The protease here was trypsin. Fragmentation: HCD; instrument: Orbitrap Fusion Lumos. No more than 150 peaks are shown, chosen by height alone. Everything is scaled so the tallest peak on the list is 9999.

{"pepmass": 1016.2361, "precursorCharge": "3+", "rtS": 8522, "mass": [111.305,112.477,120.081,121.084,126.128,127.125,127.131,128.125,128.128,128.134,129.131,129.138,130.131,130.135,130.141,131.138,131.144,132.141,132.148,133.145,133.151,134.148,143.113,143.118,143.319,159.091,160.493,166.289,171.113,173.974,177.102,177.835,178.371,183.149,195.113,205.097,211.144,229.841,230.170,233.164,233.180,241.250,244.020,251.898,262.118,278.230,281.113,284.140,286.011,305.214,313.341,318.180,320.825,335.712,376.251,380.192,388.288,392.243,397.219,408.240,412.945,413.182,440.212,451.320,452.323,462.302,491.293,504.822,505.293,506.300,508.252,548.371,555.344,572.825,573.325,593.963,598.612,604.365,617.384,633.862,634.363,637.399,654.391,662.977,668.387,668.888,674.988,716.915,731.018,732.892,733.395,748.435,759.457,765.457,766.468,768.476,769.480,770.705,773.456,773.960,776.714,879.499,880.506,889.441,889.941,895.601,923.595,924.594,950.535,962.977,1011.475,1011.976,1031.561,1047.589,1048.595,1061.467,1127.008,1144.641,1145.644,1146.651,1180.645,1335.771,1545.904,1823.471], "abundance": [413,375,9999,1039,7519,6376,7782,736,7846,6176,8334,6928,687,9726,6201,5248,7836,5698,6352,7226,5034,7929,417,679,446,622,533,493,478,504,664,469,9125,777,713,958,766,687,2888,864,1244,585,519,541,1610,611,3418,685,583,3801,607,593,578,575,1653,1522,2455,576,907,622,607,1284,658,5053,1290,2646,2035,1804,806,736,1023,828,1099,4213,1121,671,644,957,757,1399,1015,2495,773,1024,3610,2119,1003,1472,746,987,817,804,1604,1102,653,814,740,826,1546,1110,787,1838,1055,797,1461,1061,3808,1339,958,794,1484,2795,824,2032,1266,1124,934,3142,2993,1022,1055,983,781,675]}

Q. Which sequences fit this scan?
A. [TMTpro]-WK[TMTpro]PWEPLVEEPPANQWK[TMTpro]
Confidence: 0.99

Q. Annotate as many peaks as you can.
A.
mz,ion
126.128,tag reporter
127.125,tag reporter
127.131,tag reporter
128.125,tag reporter
128.128,tag reporter
128.134,tag reporter
129.131,tag reporter
129.138,tag reporter
130.131,tag reporter
130.135,tag reporter
130.141,tag reporter
131.138,tag reporter
131.144,tag reporter
132.141,tag reporter
132.148,tag reporter
133.145,tag reporter
133.151,tag reporter
134.148,tag reporter
159.091,imm W
305.214,cleaved tag
380.192,internal-PPAN
413.182,internal-PWE
451.320,y1
452.323,y1 isotope
462.302,b2++
491.293,b1
508.252,internal-PPANQ
572.825,y7++
573.325,y7++ isotope
637.399,y2
668.387,b5++
668.888,b5++ isotope
716.915,b6++
748.435,y3-NH3
765.457,y3
773.456,b7++
773.960,b7++ isotope
879.499,y4
880.506,y4 isotope
895.601,a2
923.595,b2
924.594,b2 isotope
950.535,y5
1047.589,y6
1048.595,y6 isotope
1144.641,y7
1145.644,y7 isotope
1146.651,y7 2nd isotope
1335.771,b5
1545.904,b7